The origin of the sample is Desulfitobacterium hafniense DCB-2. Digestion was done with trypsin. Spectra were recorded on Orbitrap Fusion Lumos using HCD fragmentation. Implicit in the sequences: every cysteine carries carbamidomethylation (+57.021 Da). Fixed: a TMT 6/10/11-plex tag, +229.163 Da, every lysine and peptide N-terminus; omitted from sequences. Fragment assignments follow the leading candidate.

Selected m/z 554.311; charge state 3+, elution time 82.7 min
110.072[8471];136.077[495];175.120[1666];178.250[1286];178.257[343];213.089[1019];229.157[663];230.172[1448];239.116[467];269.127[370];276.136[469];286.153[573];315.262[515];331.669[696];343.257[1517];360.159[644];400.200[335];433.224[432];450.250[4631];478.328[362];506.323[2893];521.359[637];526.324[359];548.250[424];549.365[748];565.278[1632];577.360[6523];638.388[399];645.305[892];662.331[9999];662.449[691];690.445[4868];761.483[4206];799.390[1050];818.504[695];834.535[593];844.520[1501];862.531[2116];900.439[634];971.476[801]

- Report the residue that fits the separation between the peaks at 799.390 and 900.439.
  Gap 101.049: threonine (T), residue mass 101.048.

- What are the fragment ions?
  - 110.072: H immonium
- 136.077: Y immonium
- 175.120: y1
- 213.089: int. PD
- 230.172: cleaved tag
- 239.116: int. TH
- 276.136: int. FQ
- 286.153: y2-NH3
- 315.262: a1
- 331.669: y5++
- 343.257: b1
- 360.159: int. PDF
- 400.200: y6++
- 433.224: y3-NH3
- 450.250: y3
- 478.328: a2
- 506.323: b2
- 548.250: y4-NH3
- 549.365: a3
- 565.278: y4
- 577.360: b3
- 645.305: y5-NH3
- 662.331: y5
- 662.449: a4
- 690.445: b4
- 761.483: b5
- 799.390: y6
- 834.535: a6
- 844.520: b6-H2O
- 862.531: b6
- 900.439: y7
- 971.476: y8

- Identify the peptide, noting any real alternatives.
  LYAIATHPDFQR [near certain]

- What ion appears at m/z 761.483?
  Ion b5 is the peak at m/z 761.483: the first 5 residues (LYAIA), charge 1+.

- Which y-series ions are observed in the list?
  y1, y3, y4, y5, y6, y7 and y8.

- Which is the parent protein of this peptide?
  GCN5-related N-acetyltransferase (Dhaf_2383, B8FTH8), residues 78 to 89.